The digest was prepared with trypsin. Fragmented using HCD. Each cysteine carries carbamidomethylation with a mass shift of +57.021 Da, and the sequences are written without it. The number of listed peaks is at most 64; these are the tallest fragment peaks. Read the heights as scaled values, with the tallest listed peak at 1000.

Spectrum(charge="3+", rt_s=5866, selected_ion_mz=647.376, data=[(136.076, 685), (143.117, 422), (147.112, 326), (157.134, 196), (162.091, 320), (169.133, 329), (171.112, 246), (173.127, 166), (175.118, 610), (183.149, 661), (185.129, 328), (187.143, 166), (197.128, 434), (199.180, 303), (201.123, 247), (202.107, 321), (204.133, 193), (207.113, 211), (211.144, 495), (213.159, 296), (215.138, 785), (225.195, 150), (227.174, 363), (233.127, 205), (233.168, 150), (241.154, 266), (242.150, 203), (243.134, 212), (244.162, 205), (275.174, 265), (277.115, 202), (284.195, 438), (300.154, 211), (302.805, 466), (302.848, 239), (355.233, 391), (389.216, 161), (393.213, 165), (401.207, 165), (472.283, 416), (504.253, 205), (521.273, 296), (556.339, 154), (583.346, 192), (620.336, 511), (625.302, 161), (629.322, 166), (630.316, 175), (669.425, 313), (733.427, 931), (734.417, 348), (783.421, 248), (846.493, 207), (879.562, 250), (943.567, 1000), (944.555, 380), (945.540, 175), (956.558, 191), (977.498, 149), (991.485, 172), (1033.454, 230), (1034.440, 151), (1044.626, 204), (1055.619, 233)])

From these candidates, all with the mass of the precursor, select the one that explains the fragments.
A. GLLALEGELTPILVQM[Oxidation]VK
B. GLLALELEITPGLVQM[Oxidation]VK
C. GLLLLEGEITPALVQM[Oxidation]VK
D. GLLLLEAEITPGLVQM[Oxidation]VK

The answer is A, GLLALEGELTPILVQM[Oxidation]VK. The counts of b and y ions that match are 11 for A, 8 for B, 7 for C and 7 for D.

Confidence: 0.99
Annotation: a2 at 143.117 | y1 at 147.112 | b2 at 171.112 | b3 at 284.195 | LEG internal at 300.154 | b4 at 355.233 | y3 at 393.213 | y8(2+) at 472.283 | y4-NH3 at 504.253 | y4 at 521.273 | y5-CH4SO at 556.339 | y5 at 620.336 | y6-CH4SO at 669.425 | y6 at 733.427 | b8 at 783.421 | y8-CH4SO at 879.562 | y8 at 943.567